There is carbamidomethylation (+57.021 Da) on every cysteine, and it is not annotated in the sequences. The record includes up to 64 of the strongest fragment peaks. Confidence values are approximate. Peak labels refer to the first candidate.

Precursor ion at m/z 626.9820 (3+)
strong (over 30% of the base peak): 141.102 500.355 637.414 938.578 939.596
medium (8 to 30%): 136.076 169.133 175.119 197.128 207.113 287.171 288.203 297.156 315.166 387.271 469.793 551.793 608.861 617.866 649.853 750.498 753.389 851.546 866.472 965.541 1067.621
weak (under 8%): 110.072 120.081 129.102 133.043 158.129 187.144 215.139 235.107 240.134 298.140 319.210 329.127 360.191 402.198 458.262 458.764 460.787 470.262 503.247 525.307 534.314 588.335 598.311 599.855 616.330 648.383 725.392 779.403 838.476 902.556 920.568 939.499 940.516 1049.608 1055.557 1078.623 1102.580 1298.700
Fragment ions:
175.119 y1 +R
648.383 y6
470.262 y9++ +PGH
1102.580 y10 +Y
551.793 y10++
1298.700 y12 +PV
649.853 y12++
235.107 b2 +SF
207.113 a2
110.072 immonium H
120.081 immonium F
133.043 immonium C(cam)
136.076 immonium Y
Best candidate: SFCSVPVYPGHGVAFVR 80%; or another sequence or form 20%
Precursor neutral mass: 1877.924 Da

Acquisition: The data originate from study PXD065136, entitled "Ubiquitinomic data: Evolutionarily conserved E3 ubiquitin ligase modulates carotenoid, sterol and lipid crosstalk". Source species: Phaffia rhodozyma. Experimental condition: strain: CBS 6938; genotype: wild type; material: cells; time: 12 h culture; extract: K-ε-GG ubiquitin remnant peptide enrichment. Proteolytic enzyme: trypsin. How were the spectra acquired? On Q Exactive HF-X, using HCD.